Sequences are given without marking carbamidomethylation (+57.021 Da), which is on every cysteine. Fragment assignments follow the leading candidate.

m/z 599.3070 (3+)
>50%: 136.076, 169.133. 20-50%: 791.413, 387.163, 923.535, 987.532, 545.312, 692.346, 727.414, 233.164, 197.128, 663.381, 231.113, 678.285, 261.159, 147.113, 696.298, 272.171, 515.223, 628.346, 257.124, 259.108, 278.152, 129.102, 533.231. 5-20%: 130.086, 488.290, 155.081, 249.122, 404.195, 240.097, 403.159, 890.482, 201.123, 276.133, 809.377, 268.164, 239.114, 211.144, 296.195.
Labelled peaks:
147.11: y1 +K
278.15: y2 +M
488.29: y4 +PL
545.31: y5 +G
692.35: y6 +M(ox)
791.41: y7 +V
890.48: y8 +V
987.53: y9 +P
533.23: b4
696.30: b5 +Y
809.38: b6 +L
129.10: y1-H2O
130.09: y1-NH3
628.35: y6-CH4SO
727.41: y7-CH4SO
923.54: y9-CH4SO
259.11: b2-H2O
387.16: b3-H2O
515.22: b4-H2O
678.29: b5-H2O
249.12: a2
155.08: internal-GP
169.13: internal-PV-CO
197.13: internal-PV
211.14: internal-LP
257.12: internal-QQ
268.16: internal-GPL
276.13: internal-FQ
296.20: internal-PVV
404.20: internal-FQQ
136.08: Y immonium
Top hit: EFQQYLPVVM(ox)GPLMK [high]
Elemental formula: C83H130N18O22S2
Calculated mass: 1794.9049 Da
Precursor error: -3.2 ppm
Protein match: Importin-5 (IPO5, O00410)
Protein positions: 618-632
Taxon: Homo sapiens
Observed mass: 1794.899 Da

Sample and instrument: The specimen is from Homo sapiens. Conditions of this sample: material: cell line; strain: OVSAHO. The peptides come from proteins digested with trypsin. Fragmentation type: HCD.